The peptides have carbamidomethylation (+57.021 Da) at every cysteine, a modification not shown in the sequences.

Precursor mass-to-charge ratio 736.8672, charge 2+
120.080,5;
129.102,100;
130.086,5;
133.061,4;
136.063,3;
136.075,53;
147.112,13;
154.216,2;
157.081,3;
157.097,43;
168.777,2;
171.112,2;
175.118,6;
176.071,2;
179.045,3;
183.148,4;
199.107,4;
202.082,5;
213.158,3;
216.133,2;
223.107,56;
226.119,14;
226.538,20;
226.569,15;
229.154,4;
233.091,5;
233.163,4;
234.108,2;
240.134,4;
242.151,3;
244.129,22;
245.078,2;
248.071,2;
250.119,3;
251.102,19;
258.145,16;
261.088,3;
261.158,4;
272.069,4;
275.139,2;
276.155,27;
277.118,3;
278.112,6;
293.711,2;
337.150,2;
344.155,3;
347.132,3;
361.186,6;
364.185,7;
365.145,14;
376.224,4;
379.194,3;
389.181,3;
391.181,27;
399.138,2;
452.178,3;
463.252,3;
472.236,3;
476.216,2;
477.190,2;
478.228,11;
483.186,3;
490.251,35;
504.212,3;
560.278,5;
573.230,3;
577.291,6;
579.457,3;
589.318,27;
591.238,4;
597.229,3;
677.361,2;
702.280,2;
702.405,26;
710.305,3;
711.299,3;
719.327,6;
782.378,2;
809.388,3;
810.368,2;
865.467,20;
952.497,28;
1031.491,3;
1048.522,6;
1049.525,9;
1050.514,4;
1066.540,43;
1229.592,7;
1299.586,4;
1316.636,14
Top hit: GVSYNSYLVVDEK
Match confidence: 99%
Error: +0.3 ppm
Backbone bonds with an ion: 11 of 12
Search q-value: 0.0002
Order not fixed by the main ion series: G1-V2
What each peak is:
y1: 147.112
y2: 276.155
y3: 391.181
y4: 490.251
y5: 589.318
y6: 702.405
y7: 865.467
y8: 952.497
y9: 1066.540
y10: 1229.592
y11: 1316.636
b2: 157.097
b3: 244.129
y1-NH3: 130.086
y2-H2O: 258.145
y4-H2O: 472.236
y9-H2O: 1048.522
b3-H2O: 226.119
b4-H2O: 389.181
b5-NH3: 504.212
b6-NH3: 591.238
a2: 129.102
a3: 216.133
internal NS: 202.082
internal LV: 213.158
internal SY-CO: 223.107
internal SY-H2O: 233.091
internal DE: 245.078
internal YN-CO: 250.119
internal SY: 251.102
internal YN: 278.112
internal SYN-H2O: 347.132
internal SYL: 364.185
internal SYN: 365.145
internal YLV: 376.224
internal SYNS: 452.178
internal SYLV: 463.252
internal NSYL: 478.228
Imm-Y: 136.075

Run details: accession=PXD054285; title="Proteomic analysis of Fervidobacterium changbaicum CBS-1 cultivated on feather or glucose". Taxonomy: Fervidobacterium changbaicum. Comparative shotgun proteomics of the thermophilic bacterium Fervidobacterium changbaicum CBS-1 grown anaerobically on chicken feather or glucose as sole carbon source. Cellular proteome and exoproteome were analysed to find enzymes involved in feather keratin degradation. Conditions of this sample: strain: CBS-1; genome: CP026721. Cleavage enzyme: trypsin. Instrument | Orbitrap Exploris 480.